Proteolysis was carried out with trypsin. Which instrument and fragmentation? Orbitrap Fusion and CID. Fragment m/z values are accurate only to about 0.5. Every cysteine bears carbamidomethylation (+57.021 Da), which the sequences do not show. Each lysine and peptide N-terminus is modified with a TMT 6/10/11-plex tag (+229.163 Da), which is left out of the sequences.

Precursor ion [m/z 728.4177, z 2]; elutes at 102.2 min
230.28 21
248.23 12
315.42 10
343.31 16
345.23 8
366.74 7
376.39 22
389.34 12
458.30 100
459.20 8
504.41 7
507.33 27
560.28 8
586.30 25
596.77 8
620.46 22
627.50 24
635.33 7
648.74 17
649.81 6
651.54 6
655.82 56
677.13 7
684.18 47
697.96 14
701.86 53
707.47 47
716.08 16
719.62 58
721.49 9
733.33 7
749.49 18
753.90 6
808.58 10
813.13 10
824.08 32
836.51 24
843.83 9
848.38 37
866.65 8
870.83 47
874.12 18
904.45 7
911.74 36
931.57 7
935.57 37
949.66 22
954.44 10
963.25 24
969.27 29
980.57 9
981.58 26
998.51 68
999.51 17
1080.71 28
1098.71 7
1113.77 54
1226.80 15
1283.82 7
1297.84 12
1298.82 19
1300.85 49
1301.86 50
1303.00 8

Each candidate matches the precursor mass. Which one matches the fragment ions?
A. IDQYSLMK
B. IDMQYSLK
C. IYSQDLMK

Option: A; peptide: IDQYSLMK. For the b and y ions, the match counts are 14 for A, 6 for B and 9 for C.

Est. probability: 99%
Identified fragments: 315.42 a1; 343.31 b1; 345.23 y4-H2O²⁺; 376.39 y1; 458.30 b2; 459.20 b2 13C; 507.33 y2; 586.30 b3; 620.46 y3; 707.47 y4; 719.62 parent-H2O²⁺; 721.49 a4; 749.49 b4; 836.51 b5; 870.83 y5; 931.57 b6-H2O; 949.66 b6; 980.57 y6-H2O; 981.58 y6-NH3; 998.51 y6; 999.51 y6 13C; 1080.71 b7; 1113.77 y7